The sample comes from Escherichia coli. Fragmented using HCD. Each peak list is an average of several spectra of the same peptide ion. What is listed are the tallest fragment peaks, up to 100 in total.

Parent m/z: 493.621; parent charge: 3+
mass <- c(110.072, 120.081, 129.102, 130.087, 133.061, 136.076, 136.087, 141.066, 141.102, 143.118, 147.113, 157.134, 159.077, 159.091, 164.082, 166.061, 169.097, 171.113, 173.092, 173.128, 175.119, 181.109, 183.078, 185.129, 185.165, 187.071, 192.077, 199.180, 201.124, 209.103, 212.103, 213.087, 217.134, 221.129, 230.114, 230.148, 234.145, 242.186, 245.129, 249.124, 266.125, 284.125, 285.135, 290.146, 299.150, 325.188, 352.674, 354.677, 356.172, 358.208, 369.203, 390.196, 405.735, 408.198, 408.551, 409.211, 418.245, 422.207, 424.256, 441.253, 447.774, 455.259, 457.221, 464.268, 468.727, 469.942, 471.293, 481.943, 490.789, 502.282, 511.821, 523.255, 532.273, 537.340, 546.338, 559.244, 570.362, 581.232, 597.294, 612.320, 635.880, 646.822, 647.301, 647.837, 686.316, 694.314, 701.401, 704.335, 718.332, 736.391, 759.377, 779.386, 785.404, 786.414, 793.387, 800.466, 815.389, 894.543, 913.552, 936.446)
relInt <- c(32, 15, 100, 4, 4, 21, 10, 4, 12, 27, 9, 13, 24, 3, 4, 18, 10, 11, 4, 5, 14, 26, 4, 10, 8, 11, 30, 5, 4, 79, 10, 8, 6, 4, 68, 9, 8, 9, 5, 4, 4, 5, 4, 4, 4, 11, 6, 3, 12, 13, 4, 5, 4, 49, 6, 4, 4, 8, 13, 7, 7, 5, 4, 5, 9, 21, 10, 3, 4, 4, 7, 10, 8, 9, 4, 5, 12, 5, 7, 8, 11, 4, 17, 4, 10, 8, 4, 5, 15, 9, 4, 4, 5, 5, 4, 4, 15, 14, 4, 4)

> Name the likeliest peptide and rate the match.
AHFTKPNIVIKPN, probability 0.99

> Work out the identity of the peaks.
110.072 → immonium H
120.081 → immonium F
133.061 → y1
181.109 → a2
209.103 → b2
212.103 → y2-H2O
213.087 → y2-NH3
230.114 → y2
325.188 → PNI internal
356.172 → b3
358.208 → y3
390.196 → b7-NH3²⁺
424.256 → y11³⁺
441.253 → TKPN internal
447.774 → y8²⁺
457.221 → b4
469.942 → y12³⁺
471.293 → y4
511.821 → y9²⁺
537.340 → PNIVI internal
570.362 → y5
635.880 → y11²⁺
779.386 → b7-NH3
894.543 → y8